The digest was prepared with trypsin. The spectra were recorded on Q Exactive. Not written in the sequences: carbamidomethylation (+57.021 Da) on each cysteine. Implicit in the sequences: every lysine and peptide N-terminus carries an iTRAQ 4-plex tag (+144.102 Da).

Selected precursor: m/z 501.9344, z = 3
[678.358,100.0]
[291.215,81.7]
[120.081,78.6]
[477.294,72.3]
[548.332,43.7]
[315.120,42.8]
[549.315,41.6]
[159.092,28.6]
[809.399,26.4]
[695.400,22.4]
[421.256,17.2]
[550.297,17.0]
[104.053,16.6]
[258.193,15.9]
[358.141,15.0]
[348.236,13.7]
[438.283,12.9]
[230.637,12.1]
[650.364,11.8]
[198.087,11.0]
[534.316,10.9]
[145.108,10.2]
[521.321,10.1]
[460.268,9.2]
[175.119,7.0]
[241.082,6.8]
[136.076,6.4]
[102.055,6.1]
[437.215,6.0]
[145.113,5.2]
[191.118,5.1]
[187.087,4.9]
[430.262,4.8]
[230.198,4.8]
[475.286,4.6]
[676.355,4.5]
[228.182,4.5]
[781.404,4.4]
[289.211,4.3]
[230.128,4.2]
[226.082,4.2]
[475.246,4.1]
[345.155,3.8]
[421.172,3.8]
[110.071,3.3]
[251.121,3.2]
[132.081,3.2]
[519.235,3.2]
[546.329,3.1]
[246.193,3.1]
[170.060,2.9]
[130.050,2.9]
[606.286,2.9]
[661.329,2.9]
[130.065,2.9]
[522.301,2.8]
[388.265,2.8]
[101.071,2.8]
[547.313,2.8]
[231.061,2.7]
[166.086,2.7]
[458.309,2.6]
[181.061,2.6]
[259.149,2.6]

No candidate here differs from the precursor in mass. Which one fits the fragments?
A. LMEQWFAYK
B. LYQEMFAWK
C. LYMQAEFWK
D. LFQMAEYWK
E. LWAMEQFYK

The peptide is LYQEMFAWK (B). The counts of b and y ions that match are 2 for A, 9 for B, 4 for C, 3 for D and 2 for E.

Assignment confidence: 0.99
Interpreted peaks:
678.358  b4
291.215  y1
120.081  imm(F)
477.294  y2
548.332  y3
549.315  b3
159.092  imm(W)
809.399  b5
695.400  y4
421.256  b2
104.053  imm(M)
258.193  b1
230.637  y2-NH3 2+
650.364  a4
145.108  cleaved tag
521.321  a3
460.268  y2-NH3
136.076  imm(Y)
102.055  imm(E)
230.198  a1
781.404  a5
421.172  int. YQE
661.329  b4-NH3
101.071  imm(Q)